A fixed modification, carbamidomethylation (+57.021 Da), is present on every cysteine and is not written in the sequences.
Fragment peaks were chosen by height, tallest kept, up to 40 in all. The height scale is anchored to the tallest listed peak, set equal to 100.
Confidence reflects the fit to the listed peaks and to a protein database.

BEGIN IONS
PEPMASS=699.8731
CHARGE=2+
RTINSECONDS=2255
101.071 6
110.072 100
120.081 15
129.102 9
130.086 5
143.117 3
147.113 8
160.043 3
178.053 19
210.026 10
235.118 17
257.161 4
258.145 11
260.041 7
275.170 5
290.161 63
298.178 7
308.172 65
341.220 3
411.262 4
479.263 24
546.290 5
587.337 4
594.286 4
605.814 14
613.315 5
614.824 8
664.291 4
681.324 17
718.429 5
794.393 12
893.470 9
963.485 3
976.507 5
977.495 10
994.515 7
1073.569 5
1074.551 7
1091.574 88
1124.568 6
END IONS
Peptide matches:
- GIHPTVISDGFQK | 99%
Modifications: none
Elemental formula: C63H99N17O19
Theoretical neutral mass: 1397.7303 Da
Backbone bonds with an ion: 11 of 12
Observed mass: 1397.732 Da
Stretches of unproven order: G1-I2
What each peak is: 101.071 [immonium Q] | 110.072 [immonium H] | 120.081 [immonium F] | 129.102 [y1-18] | 130.086 [y1-17] | 143.117 [a2] | 147.113 [y1] | 235.118 [internal HP] | 257.161 [y2-18] | 258.145 [y2-17] | 275.170 [y2] | 290.161 [b3-18] | 298.178 [internal PTV] | 308.172 [b3] | 411.262 [internal PTVI] | 479.263 [y4] | 546.290 [y10(2+)] | 587.337 [b6-18] | 594.286 [y5] | 605.814 [y11-18(2+)] | 613.315 [internal PTVISD] | 614.824 [y11(2+)] | 664.291 [y6-17] | 681.324 [y6] | 718.429 [b7] | 794.393 [y7] | 893.470 [y8] | 976.507 [y9-18] | 977.495 [b10] | 994.515 [y9] | 1073.569 [y10-18] | 1074.551 [y10-17] | 1091.574 [y10] | 1124.568 [b11]

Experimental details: The peptides result from digestion with trypsin. Fragmentation was carried out by HCD, with Q Exactive as the instrument.